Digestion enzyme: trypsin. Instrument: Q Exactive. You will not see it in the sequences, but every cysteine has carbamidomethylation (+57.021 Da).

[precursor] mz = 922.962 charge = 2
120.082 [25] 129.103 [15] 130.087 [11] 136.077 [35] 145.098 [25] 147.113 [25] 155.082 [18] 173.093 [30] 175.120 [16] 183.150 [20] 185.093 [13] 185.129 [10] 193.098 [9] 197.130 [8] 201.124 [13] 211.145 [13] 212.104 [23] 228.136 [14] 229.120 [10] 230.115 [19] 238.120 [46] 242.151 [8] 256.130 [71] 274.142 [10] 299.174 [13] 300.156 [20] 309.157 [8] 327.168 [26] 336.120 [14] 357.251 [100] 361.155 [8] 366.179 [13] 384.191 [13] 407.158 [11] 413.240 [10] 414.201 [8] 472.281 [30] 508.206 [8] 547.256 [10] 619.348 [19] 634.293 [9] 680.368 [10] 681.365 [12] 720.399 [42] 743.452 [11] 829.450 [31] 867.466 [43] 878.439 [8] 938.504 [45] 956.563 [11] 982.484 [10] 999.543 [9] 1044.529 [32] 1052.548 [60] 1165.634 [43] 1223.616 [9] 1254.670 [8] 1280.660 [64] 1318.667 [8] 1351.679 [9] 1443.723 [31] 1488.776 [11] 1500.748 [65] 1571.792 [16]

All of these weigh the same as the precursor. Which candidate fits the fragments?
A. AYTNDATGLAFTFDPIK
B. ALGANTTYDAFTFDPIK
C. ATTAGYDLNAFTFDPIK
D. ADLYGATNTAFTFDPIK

Option C, ATTAGYDLNAFTFDPIK. Match counts for b and y ions: 7 for A, 9 for B, 15 for C and 8 for D.

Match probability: 0.99
Peaks accounted for:
- imm F, 120.082
- y1-H2O, 129.103
- y1-NH3, 130.087
- imm Y, 136.077
- a2, 145.098
- y1, 147.113
- b2-H2O, 155.082
- b2, 173.093
- internal-PI-CO, 183.150
- internal-DL-CO, 201.124
- internal-PI, 211.145
- internal-TAG-H2O, 212.104
- internal-LN, 228.136
- internal-DL, 229.120
- internal-TAG, 230.115
- b3-H2O, 256.130
- b3, 274.142
- internal-LNA, 299.174
- b4-H2O, 327.168
- internal-GYD, 336.120
- y3, 357.251
- b5-H2O, 384.191
- internal-AGYD, 407.158
- internal-DLNA, 414.201
- y4, 472.281
- b6-H2O, 547.256
- y5, 619.348
- y6, 720.399
- y7, 867.466
- y16-H2O++, 878.439
- y8, 938.504
- y9, 1052.548
- y10, 1165.634
- y11, 1280.660
- y12, 1443.723
- y13, 1500.748
- y14, 1571.792